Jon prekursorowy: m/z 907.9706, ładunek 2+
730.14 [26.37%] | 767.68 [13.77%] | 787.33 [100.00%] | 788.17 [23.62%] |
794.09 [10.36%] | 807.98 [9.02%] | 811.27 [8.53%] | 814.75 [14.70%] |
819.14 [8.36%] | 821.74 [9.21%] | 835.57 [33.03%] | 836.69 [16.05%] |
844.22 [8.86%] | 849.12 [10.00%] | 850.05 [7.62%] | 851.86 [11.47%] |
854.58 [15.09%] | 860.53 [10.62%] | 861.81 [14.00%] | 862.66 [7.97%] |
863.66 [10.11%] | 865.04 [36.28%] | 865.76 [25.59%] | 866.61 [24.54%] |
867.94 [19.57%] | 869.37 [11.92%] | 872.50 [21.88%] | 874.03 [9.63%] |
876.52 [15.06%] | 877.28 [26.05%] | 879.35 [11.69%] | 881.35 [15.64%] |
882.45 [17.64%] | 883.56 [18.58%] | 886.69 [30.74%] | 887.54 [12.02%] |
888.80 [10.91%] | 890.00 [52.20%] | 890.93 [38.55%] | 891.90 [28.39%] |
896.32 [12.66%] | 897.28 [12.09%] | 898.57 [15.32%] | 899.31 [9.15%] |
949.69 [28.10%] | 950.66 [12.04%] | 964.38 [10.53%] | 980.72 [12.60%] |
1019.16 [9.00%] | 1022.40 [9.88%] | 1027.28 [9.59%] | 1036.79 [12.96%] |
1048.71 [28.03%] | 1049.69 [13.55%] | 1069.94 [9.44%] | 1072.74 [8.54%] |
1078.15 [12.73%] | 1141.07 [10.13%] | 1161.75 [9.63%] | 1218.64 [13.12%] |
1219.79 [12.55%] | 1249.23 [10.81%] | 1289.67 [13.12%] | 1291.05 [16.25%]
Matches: {"EIPSVAGIVNPGSDGFQK": 0.45, "ELPSVAGIVNPGSDGFQK": 0.45}
Marked peaks under the best match:
b8 767.68
y16^2 787.33
y8 835.57
y8 iso1 836.69
precursor-H2O^2 899.31
y9 949.69
y9 iso1 950.66
b10 980.72
y10 1048.71
y10 iso1 1049.69
y11 1161.75
y12 1218.64
y12 iso1 1219.79
y13 1289.67

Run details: The sample was obtained from Selaginella moellendorffii. For digestion, trypsin was used. The mass spectrometer used for acquisition was Orbitrap Fusion Lumos. Expect fragment mass errors of up to 0.5 m/z.